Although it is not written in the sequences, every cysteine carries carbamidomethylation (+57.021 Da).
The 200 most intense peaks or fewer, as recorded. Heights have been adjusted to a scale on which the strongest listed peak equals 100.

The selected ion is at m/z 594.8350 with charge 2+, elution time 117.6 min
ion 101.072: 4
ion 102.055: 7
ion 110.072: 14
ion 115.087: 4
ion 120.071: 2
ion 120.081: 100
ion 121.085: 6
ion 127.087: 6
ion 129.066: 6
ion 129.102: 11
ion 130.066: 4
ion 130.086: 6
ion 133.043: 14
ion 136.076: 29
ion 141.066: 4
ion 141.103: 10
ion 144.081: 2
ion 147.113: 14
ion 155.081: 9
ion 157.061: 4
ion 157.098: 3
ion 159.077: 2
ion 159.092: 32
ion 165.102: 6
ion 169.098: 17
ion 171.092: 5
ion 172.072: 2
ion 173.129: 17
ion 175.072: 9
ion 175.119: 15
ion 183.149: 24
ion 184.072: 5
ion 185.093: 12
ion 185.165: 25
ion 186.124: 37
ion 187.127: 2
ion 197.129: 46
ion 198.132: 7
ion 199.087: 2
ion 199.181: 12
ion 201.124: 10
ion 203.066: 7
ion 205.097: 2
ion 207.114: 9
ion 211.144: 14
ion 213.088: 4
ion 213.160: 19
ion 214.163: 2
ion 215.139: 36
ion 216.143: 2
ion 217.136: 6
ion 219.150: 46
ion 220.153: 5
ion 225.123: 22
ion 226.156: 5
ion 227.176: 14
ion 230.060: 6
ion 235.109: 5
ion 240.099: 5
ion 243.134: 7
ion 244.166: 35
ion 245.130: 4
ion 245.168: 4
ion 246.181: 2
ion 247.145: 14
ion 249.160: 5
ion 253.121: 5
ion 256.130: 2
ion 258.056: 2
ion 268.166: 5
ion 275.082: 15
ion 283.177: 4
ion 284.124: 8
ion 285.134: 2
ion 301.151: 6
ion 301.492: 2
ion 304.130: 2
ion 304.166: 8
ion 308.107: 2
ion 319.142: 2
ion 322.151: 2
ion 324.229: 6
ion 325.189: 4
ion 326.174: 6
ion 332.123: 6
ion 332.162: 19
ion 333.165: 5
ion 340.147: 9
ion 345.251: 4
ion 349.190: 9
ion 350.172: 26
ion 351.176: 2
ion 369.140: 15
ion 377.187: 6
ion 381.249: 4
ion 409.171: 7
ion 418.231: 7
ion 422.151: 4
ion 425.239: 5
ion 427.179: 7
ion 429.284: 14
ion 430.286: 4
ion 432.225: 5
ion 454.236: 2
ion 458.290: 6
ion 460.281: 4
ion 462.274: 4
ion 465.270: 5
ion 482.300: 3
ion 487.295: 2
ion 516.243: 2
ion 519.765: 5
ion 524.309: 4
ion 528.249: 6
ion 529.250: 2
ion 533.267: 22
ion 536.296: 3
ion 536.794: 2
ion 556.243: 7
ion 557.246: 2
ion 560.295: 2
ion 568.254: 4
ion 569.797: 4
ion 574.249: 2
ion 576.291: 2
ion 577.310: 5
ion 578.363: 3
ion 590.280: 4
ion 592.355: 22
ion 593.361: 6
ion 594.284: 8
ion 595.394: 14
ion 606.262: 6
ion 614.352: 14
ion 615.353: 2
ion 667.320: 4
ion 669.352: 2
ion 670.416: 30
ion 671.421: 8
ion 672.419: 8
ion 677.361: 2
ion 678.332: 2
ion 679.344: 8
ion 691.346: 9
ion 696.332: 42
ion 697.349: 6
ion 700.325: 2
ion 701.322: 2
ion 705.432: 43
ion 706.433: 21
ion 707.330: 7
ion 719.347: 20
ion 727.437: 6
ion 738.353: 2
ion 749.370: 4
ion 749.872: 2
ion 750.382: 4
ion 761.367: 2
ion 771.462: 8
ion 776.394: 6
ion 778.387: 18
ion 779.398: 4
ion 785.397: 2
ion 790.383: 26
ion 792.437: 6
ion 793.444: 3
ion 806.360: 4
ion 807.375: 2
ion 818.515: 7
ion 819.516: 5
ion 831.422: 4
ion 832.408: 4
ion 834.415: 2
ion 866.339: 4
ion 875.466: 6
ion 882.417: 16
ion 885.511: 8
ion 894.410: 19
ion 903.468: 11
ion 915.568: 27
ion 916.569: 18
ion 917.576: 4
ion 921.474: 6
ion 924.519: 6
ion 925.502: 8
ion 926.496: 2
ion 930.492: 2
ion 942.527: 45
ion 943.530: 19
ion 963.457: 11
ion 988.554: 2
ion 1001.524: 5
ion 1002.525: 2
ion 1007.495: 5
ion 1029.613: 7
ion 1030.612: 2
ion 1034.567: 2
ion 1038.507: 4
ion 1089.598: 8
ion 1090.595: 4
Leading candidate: VFGNTPLDVVK (confidence 0.90)
PTMs: none; Formula: C55H89N13O16; Monoisotopic mass: 1187.6550 Da; Error: +0.4 ppm; Intensity explained: 21%; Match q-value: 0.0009; Specificity: one end was not made by the enzyme; Order not shown by the fragments: P6-L7
Assigned peaks:
m/z 120.081: immonium F
m/z 219.150: a2
m/z 942.527: y9
m/z 670.416: y6
m/z 943.530: y9 M+1
m/z 247.145: b2
m/z 147.113: y1
m/z 129.102: y1-H2O
m/z 671.421: y6 M+1
m/z 304.166: b3
m/z 925.502: y9-NH3
m/z 771.462: y7
m/z 1089.598: y10
m/z 885.511: y8
m/z 326.174: int(PLD)
m/z 130.086: y1-NH3
m/z 924.519: y9-H2O
m/z 121.085: immonium F M+1
m/z 425.239: int(PLDV)
m/z 220.153: a2 M+1
m/z 345.251: y3
m/z 524.309: int(PLDVV)
m/z 1090.595: y10 M+1
m/z 460.281: y4
m/z 536.296: y10-H2O++
m/z 319.142: int(FGN)
m/z 536.794: y10-H2O++ M+1
m/z 246.181: y2

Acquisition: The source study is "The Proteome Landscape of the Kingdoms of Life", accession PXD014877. Conditions of this sample: organism: Gallus gallus; fraction: high-pH fraction 7. Enzymatic digestion was performed using trypsin. The fragmentation method was HCD, and the measurements were made on Q Exactive.